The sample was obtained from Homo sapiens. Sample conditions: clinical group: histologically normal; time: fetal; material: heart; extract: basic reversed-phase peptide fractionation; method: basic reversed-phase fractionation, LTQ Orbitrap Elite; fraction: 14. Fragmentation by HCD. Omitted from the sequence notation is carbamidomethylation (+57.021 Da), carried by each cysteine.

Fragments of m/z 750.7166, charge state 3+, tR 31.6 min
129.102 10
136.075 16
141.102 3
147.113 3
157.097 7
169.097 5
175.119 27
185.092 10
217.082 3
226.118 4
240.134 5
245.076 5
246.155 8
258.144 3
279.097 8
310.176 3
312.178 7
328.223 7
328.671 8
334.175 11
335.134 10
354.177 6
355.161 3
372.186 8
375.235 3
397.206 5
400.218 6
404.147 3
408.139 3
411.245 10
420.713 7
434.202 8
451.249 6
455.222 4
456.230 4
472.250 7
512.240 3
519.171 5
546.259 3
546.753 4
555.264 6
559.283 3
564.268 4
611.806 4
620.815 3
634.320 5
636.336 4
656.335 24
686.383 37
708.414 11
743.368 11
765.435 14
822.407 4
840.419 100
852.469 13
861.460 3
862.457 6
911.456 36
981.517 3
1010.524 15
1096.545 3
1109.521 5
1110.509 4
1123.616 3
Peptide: QKDPALDTNGSLVAPSPSPEAR
Match confidence: high, 99%
PTMs: none
Molecular formula: C95H156N28O35
Calculated monoisotopic mass: 2249.1288 Da
Intensity explained: 61%
Bond coverage: 11 of 21
Observed mass: 2249.128 Da
Residues whose order the peaks leave open: Q1-D3, P4-S11, P19-E20
Annotation: y8 = 840.419, y9 = 911.456, y1 = 175.119, y6 = 656.335, y10 = 1010.524, y7 = 743.368, internal PS = 185.092, y6(2+) = 328.671, y2 = 246.155, b3 = 372.186, internal PS-28 = 157.097, y8(2+) = 420.713, y4 = 472.250, b11-18(2+) = 555.264, b3-18 = 354.177, internal DPAL = 397.206, internal PA = 169.097, b2-17 = 240.134, b11-18 = 1109.521, b11-17 = 1110.509, y9(2+) = 456.230, b12-18(2+) = 611.806, y8-18 = 822.407, b6-17 = 636.336, y4-17 = 455.222, b11(2+) = 564.268, b4-18(2+) = 226.118, y5 = 559.283, b3-17 = 355.161, internal PA-28 = 141.102, internal GSL = 258.144, b10-17(2+) = 512.240, internal DT = 217.082, b12(2+) = 620.815, y11 = 1123.616